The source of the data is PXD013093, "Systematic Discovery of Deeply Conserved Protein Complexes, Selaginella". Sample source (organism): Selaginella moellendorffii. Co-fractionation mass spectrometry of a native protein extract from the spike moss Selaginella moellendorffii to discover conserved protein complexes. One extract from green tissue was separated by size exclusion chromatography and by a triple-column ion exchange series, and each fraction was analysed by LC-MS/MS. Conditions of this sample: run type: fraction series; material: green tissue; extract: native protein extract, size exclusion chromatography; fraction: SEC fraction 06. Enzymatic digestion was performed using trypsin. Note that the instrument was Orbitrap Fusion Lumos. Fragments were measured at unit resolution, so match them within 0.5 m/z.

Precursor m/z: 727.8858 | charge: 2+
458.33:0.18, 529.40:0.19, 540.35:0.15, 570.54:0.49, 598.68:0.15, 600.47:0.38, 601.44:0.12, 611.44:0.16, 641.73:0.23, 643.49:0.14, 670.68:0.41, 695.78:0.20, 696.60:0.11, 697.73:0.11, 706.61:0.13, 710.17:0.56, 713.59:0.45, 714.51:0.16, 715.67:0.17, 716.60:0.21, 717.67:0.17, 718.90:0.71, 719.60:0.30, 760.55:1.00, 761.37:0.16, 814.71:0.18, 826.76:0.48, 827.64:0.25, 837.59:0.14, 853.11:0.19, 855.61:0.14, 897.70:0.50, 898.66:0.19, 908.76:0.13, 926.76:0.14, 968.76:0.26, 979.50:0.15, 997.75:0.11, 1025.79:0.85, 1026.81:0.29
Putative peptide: DGSGLGAALLAASHSK
Probability: 99%
Close rivals: none
Calculated monoisotopic mass: 1453.7525 Da | Precursor mass error: +3.1 ppm | Intensity explained: 58% | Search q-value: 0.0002 | Precursor neutral mass: 1453.757 Da | Order not fixed by the main ion series: G2-S3, G4-L5, S13-K16
Peak labels: 458.33 y4; 529.40 y5; 540.35 b7-H2O; 598.68 y13++; 600.47 y6; 601.44 y6 M+1; 611.44 b8-H2O; 670.68 y15++; 713.59 y7; 714.51 y7 M+1; 718.90 p-H2O++; 826.76 y8; 827.64 y8 M+1; 837.59 b10-H2O; 855.61 b10; 897.70 y9; 898.66 y9 M+1; 926.76 b11; 968.76 y10; 997.75 b12; 1025.79 y11; 1026.81 y11 M+1